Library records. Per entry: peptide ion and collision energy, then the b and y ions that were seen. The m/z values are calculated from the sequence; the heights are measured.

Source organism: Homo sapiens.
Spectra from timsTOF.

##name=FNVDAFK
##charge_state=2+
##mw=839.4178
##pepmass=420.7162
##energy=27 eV
262.119/1.00 b2 | 579.314/0.99 y5
693.357/0.93 y6 | 361.187/0.71 b3
476.214/0.69 b4 | 547.251/0.46 b5

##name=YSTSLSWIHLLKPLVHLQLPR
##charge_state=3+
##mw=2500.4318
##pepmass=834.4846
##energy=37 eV
594.806/1.00 b10 2+ | 839.038/0.75 y14 2+
1075.652/0.65 y18 2+ | 1072.663/0.55 y9
975.610/0.54 y8 | 552.266/0.46 b5
600.882/0.45 y10 2+ | 1126.176/0.44 y19 2+
932.078/0.42 y15 2+ | 825.378/0.39 b7
862.526/0.39 y7 | 782.496/0.38 y13 2+
536.835/0.26 y9 2+ | 975.594/0.21 y16 2+

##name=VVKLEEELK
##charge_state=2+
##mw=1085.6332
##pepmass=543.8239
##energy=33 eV
760.409/1.00 y6 | 647.325/0.82 y5
888.504/0.62 y7 | 260.197/0.47 y2
389.239/0.40 y3 | 440.323/0.34 b4
698.408/0.33 b6 | 518.282/0.23 y4
987.572/0.23 y8 | 827.451/0.07 b7

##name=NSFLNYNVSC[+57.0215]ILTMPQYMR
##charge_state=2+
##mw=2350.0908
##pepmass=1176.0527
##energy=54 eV
694.334/1.00 y5 | 926.422/0.69 y7
349.151/0.62 b3 | 576.278/0.61 b5
1039.484/0.49 b9 | 1399.653/0.49 y11
469.223/0.45 y3 | 739.341/0.39 b6
825.375/0.24 y6 | 1039.506/0.24 y8
952.452/0.23 b8

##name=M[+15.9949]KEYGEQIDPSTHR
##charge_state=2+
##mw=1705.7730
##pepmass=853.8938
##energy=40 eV
712.337/1.00 y6 | 754.308/0.73 b6
405.180/0.66 b3 | 568.244/0.64 b4
597.310/0.55 y5 | 995.450/0.55 b8
882.366/0.41 b7 | 1110.477/0.37 b9
1302.607/0.36 y11 | 953.480/0.22 y8